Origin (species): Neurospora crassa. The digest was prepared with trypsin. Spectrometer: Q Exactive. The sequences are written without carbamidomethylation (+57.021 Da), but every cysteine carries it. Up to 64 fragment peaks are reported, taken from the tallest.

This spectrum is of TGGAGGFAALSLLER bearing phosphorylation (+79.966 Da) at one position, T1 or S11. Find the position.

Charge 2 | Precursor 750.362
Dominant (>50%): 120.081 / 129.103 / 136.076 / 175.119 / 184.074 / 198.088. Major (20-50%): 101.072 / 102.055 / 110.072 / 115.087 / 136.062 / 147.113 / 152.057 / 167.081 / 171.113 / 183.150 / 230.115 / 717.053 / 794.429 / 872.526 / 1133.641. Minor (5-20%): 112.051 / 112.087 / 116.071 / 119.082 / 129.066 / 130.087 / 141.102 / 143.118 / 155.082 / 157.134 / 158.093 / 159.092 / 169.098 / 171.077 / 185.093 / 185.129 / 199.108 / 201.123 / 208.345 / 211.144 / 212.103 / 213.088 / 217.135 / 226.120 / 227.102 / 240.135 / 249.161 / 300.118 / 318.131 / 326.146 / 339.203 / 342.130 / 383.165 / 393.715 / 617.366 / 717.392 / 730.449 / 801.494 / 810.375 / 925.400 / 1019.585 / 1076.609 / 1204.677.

Position of the modification: T1. Written out: T[Phospho]GGAGGFAALSLLER. T1, not S11, is consistent with y7 at 801.494, y8 at 872.526 and y11 at 1133.641.

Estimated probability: 0.90
Ions assigned:
m/z 102.055: immonium E
m/z 112.087: immonium R-NH3
m/z 120.081: immonium F
m/z 158.093: y1-NH3
m/z 175.119: y1
m/z 198.088: b3-H3PO4
m/z 326.146: b5-H3PO4
m/z 383.165: b6-H3PO4
m/z 617.366: y5
m/z 730.449: y6
m/z 801.494: y7
m/z 872.526: y8
m/z 1019.585: y9
m/z 1076.609: y10
m/z 1133.641: y11
m/z 1204.677: y12